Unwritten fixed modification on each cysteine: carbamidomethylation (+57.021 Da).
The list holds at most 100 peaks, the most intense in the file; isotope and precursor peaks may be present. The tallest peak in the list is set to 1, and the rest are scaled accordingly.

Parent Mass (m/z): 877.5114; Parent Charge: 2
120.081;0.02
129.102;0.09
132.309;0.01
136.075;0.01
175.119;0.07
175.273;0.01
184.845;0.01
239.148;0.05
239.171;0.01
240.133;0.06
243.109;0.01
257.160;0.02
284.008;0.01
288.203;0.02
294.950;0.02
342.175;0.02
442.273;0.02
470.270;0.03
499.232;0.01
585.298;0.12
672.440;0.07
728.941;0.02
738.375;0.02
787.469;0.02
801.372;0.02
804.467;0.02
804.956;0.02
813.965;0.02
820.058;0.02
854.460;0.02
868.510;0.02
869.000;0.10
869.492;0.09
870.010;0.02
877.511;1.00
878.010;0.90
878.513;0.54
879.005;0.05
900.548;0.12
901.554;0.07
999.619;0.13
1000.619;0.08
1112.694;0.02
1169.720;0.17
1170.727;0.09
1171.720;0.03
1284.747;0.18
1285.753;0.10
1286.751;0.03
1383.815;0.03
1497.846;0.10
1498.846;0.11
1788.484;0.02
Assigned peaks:
m/z 175.119: y1
m/z 288.203: y2
m/z 672.440: y6
m/z 787.469: y7
m/z 900.548: y8
m/z 999.619: y9
m/z 1112.694: y10
m/z 1169.720: y11
m/z 1284.747: y12
m/z 1383.815: y13
m/z 1497.846: y14
m/z 257.160: b2
m/z 470.270: b4
m/z 585.298: b5
m/z 854.460: b8
m/z 804.467: y15-H2O 2+
m/z 804.956: y15-NH3 2+
m/z 239.148: b2-H2O
m/z 240.133: b2-NH3
m/z 738.375: b7-NH3
m/z 442.273: a4
m/z 868.510: p-H2O 2+
m/z 869.000: p-NH3 2+
m/z 877.511: p 2+
m/z 243.109: int. QN
m/z 342.175: int. QNV
m/z 878.010: p 2+ iso1
m/z 878.513: p 2+ iso2
m/z 901.554: y8 iso1
m/z 1000.619: y9 iso1
m/z 1170.727: y11 iso1
m/z 1285.753: y12 iso1
m/z 1286.751: y12 iso2
m/z 1498.846: y14 iso1
Matches:
* KQNVDGLVLDTLAVIR	near certain, 99%
Elemental formula: C77H136N22O24
Calculated mass: 1753.0098 Da
Precursor error: -0.9 ppm
Backbone bonds with an ion: 11 of 15
Residues the ladder does not order: K1-Q2, T11-V14

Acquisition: Origin (species): Homo sapiens. Proteolysis: trypsin. MS/MS fragmentation: HCD.